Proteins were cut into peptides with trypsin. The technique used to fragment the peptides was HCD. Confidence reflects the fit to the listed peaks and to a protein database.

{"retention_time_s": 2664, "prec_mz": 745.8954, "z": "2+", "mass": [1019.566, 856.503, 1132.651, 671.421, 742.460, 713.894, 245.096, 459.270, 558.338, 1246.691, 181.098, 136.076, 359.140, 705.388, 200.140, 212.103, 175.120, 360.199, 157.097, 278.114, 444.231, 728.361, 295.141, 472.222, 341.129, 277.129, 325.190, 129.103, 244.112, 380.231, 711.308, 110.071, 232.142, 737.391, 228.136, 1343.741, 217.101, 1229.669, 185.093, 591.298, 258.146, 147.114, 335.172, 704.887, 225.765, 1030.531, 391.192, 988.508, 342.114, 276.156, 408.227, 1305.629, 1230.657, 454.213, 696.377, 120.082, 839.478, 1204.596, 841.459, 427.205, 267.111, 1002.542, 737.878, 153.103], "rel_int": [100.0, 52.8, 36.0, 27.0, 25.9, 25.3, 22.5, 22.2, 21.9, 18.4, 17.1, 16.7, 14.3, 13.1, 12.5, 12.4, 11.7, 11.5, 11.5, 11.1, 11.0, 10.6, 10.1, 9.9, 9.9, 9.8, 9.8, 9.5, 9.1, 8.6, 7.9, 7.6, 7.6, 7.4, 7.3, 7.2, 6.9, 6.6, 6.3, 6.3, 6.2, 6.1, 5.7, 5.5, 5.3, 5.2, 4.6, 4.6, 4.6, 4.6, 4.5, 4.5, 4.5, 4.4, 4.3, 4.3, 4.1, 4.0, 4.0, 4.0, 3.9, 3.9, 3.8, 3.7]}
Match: M[Oxidation]PNIYNALVVQGR 99%
Modifications: oxidation on M1; Elemental formula: C65H107N19O19S; Bond coverage: 12 of 12; Precursor neutral mass: 1489.776 Da; Stretches of unproven order: none
Ion assignments: 136.076 [imm Y], 175.120 [y1], 181.098 [b2-CH4SO], 200.140 [internal NI-CO], 212.103 [internal PN], 217.101 [a2], 228.136 [internal NI], 232.142 [y2], 245.096 [b2], 278.114 [internal YN], 295.141 [b3-CH4SO], 325.190 [internal PNI], 341.129 [b3-H2O], 342.114 [b3-NH3], 359.140 [b3], 360.199 [y3], 408.227 [b4-CH4SO], 444.231 [a4], 454.213 [b4-H2O], 459.270 [y4], 472.222 [b4], 558.338 [y5], 671.421 [y6], 713.894 [precursor-CH4SO 2+], 737.391 [precursor-NH3 2+], 742.460 [y7], 839.478 [y8-NH3], 856.503 [y8], 1002.542 [y9-NH3], 1019.566 [y9], 1132.651 [y10], 1229.669 [y11-NH3], 1246.691 [y11], 1343.741 [y12]